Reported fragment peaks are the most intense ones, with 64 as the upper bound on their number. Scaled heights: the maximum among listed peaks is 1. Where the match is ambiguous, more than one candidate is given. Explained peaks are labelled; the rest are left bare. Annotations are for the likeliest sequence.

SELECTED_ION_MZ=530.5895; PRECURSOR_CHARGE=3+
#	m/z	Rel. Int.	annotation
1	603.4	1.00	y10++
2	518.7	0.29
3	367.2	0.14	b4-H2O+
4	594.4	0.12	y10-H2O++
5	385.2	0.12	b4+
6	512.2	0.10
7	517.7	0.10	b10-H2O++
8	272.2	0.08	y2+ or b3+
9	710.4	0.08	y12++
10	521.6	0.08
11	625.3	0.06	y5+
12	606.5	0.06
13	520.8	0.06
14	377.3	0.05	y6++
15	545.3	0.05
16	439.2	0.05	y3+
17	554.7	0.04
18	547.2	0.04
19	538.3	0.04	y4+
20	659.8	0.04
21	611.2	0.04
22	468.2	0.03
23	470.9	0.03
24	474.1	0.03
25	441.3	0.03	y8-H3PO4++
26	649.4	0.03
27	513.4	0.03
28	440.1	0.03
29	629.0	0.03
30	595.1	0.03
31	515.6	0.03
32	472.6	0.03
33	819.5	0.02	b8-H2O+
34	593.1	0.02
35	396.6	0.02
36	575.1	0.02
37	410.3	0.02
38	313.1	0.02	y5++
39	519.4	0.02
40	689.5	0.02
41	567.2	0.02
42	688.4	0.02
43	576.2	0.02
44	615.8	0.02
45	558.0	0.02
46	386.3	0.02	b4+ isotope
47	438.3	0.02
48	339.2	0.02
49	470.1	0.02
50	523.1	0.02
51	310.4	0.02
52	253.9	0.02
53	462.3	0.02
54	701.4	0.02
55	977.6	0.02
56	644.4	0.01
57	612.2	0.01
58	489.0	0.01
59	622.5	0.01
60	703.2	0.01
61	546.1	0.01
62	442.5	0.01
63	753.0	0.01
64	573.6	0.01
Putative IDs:
1. GLTIPEPEQSVS(+79.97)PR: confident
Mods: phosphorylation on S12
Chemical formula: C65H109N18O26P
Calculated monoisotopic mass: 1588.7498 Da
Explained intensity: 55%
Bond coverage: 6 of 13
Precursor neutral mass: 1588.747 Da
Order not fixed by the main ion series: G1-L2, T3-I4, P5-E8, S12-R14

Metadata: Recorded for this sample: organism: Chlamydomonas reinhardtii; material: cells; genotype: wild type; medium: photoautotrophic, nitrogen-deficient, air with 5% CO2. Proteolysis was carried out with trypsin. The measurements were made on LTQ Orbitrap. Low-resolution MS/MS; allow 0.5 m/z on fragment masses.